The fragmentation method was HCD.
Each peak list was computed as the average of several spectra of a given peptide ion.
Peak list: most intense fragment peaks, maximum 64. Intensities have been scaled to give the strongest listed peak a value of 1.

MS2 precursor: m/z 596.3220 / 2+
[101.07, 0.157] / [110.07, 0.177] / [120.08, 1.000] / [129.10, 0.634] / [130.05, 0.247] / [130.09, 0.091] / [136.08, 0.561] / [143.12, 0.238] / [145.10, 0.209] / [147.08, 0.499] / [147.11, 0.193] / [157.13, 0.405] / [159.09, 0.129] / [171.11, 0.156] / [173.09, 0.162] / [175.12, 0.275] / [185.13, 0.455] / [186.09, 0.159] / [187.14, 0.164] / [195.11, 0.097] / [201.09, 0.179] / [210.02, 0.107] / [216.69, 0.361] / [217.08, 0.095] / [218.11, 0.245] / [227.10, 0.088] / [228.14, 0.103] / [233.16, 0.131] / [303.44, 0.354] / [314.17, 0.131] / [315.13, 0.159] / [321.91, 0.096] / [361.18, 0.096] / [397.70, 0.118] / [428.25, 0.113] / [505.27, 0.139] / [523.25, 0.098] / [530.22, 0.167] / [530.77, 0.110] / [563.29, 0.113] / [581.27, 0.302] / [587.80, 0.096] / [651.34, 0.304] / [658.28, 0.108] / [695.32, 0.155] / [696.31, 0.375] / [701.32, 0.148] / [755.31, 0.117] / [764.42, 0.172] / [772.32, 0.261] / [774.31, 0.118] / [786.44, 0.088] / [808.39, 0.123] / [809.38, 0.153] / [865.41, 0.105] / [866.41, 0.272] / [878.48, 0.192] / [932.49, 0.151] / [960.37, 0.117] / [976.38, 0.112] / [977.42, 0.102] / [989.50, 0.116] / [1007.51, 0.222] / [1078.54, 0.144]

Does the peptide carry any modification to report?
No, nothing to report.

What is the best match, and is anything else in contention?
IAENIKFGTAQ, 0.99

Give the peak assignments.
imm F = 120.08, y1 = 147.08, b2 = 185.13, a2 = 157.13, y6 = 651.34, y1-NH3 = 130.05, y2 = 218.11, y9 = 1007.51, y8 = 878.48, y2-NH3 = 201.09, y7 = 764.42, int. AEN = 315.13, imm Q = 101.07, y10 = 1078.54, b3 = 314.17, y9-H2O = 989.50, b8-H2O++ = 428.25, y10-H2O++ = 530.77, y5 = 523.25, precursor-NH3++ = 587.80

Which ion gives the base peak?
Assignment for m/z 120.08: imm F, i.e. the immonium ion of phenylalanine.

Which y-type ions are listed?
y1, y2, y5, y6, y7, y8, y9 and y10.